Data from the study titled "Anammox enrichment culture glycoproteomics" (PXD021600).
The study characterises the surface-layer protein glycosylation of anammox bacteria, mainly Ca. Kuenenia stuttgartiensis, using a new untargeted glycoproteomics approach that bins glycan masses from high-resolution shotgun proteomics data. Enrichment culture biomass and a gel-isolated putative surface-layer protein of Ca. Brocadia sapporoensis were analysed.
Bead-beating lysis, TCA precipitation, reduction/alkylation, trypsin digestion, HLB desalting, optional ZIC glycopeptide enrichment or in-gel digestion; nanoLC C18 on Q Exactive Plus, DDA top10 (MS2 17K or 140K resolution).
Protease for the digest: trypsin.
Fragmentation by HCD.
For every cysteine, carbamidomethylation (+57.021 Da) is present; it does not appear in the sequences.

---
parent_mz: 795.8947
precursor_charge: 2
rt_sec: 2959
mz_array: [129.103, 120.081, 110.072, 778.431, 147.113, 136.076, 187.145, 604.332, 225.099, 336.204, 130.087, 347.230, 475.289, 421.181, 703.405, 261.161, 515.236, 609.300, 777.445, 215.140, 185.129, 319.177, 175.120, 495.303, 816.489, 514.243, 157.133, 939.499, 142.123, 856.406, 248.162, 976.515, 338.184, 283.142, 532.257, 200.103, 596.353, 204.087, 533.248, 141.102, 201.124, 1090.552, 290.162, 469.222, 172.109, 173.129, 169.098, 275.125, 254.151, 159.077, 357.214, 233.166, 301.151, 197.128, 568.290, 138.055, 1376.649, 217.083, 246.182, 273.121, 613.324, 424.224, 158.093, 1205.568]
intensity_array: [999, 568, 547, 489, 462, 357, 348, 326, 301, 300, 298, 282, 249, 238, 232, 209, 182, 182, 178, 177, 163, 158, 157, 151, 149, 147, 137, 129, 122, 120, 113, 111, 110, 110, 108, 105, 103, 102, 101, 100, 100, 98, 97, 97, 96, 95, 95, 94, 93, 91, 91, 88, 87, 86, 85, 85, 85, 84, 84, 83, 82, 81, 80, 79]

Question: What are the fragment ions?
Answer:
147.11,y1
347.23,y3
475.29,y5
604.33,y6
703.41,y7
816.49,y8
976.52,y9
1090.55,y10
1376.65,y13
215.14,b2
129.10,y1-H2O
130.09,y1-NH3
197.13,b2-H2O
254.15,b3-H2O
187.15,a2
273.12,int(TGN)

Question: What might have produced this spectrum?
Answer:
1. ITGNDNCLVEGASIK [99%]

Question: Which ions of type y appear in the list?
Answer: y1, y3, y5, y6, y7, y8, y9, y10 and y13.